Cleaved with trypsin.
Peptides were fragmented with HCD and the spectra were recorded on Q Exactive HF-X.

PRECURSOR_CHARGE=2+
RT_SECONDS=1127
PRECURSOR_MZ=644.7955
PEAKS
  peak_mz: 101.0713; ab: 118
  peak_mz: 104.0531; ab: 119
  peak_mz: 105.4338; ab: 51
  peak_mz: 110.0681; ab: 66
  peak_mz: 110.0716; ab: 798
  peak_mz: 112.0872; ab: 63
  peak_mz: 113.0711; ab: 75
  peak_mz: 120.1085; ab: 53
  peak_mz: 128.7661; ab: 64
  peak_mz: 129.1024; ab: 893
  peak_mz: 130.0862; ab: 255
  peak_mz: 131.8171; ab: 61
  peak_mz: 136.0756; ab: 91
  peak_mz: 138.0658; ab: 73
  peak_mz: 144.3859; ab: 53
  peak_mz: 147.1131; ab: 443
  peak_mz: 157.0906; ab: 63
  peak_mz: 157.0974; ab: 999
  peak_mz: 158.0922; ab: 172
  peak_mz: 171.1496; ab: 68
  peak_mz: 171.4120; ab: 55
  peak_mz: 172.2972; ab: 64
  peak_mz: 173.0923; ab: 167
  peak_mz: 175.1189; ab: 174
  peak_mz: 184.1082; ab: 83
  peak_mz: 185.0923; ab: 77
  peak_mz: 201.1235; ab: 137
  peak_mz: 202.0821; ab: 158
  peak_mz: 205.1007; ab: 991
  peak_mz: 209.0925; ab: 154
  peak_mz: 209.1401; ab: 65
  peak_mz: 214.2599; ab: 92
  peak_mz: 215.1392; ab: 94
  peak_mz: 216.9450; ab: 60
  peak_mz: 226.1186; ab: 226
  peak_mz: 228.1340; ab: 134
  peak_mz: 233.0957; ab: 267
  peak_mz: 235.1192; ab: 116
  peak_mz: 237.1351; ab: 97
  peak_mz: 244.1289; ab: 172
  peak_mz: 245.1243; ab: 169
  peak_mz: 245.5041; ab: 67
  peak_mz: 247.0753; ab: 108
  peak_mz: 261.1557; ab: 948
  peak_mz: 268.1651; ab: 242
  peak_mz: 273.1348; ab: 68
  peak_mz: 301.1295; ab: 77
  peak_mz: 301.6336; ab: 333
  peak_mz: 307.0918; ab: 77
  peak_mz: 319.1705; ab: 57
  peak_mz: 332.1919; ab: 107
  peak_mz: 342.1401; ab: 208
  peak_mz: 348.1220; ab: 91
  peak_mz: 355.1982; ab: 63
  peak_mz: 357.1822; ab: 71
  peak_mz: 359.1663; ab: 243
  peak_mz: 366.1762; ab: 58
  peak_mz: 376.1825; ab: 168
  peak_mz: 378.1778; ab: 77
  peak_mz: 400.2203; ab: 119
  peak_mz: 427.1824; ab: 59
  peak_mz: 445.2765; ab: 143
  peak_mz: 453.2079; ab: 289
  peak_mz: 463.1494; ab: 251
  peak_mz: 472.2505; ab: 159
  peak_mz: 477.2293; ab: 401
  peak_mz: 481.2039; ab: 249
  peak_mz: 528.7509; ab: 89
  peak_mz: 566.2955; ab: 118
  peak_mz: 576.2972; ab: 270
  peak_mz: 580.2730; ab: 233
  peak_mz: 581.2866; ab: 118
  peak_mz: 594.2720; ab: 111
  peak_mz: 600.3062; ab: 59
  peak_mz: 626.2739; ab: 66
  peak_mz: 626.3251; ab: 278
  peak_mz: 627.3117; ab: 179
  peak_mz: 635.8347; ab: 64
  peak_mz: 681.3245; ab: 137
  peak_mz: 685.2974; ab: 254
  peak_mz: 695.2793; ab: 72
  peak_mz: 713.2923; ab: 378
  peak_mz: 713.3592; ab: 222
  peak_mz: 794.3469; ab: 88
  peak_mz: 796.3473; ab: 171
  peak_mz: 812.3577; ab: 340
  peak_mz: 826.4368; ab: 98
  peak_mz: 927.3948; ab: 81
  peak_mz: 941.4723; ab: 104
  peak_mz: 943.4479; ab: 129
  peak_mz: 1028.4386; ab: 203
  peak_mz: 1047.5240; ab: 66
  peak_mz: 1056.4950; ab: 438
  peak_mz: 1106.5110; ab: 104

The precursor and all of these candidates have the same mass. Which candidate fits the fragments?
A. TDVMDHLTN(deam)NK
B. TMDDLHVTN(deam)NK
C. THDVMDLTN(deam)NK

Candidate B, TMDDLHVTN(deam)NK.

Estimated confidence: 99%
What each peak is: 104.05: immonium M; 110.07: immonium H; 129.10: y_1-H2O+; 130.09: y_1-NH3+; 147.11: y_1+; 201.12: VT internal; 205.10: a_2+; 209.14: HV-CO internal; 233.10: b_2+; 237.14: HV internal; 244.13: y_2-NH3+; 247.08: MD internal; 261.16: y_2+; 348.12: b_3+; 357.18: y_6++; 366.18: DLH internal; 376.18: y_3+; 453.21: HVTN(deam) internal; 463.15: b_4+; 477.23: y_4+; 481.20: DDLH internal; 528.75: y_9++; 576.30: y_5+; 594.27: y_10++; 685.30: a_6+; 695.28: b_6-H2O+; 713.29: b_6+; 713.36: y_6+; 794.35: b_7-H2O+; 812.36: b_7+; 826.44: y_7+; 941.47: y_8+; 1028.44: b_9+; 1056.50: y_9+